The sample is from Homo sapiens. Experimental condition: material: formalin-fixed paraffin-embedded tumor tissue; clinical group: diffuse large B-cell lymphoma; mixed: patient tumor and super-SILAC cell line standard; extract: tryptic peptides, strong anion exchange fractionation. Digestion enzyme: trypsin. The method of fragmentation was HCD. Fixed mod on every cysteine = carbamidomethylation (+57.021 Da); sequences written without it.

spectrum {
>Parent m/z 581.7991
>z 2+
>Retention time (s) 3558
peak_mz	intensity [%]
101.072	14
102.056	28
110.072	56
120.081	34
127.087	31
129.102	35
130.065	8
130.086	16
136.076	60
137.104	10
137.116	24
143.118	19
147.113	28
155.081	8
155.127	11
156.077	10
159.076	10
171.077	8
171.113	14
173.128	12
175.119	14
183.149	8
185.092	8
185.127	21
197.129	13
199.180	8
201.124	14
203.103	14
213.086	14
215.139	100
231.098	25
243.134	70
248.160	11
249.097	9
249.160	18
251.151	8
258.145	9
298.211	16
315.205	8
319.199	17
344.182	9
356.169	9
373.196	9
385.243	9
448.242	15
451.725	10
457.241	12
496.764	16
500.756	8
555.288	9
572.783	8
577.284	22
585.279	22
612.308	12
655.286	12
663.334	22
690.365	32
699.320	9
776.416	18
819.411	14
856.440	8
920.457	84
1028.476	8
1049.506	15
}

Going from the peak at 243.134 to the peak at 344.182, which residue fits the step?
Between the peaks lies a gap of 101.048, matching threonine (T), for which the residue mass is 101.048.

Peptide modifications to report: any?
Yes, deamidation on Q6.

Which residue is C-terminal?
Lysine, symbol K.

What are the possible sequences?
1. LETELQ(+0.98)EATK - very high

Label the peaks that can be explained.
imm E at 102.056; y1-H2O at 129.102; y1-NH3 at 130.086; y1 at 147.113; a2 at 215.139; b2 at 243.134; y2 at 248.160; y3 at 319.199; b3 at 344.182; y4 at 448.242; y8-H2O++ at 451.725; y5 at 577.284; y6 at 690.365; y7 at 819.411; y8 at 920.457; y9 at 1049.506

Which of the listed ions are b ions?
b2 and b3.

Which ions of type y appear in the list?
y1, y2, y3, y4, y5, y6, y7, y8 and y9.

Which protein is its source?
N-myc-interactor (NMI, Q13287), residues 47 to 56.

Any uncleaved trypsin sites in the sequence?
No missed cleavages.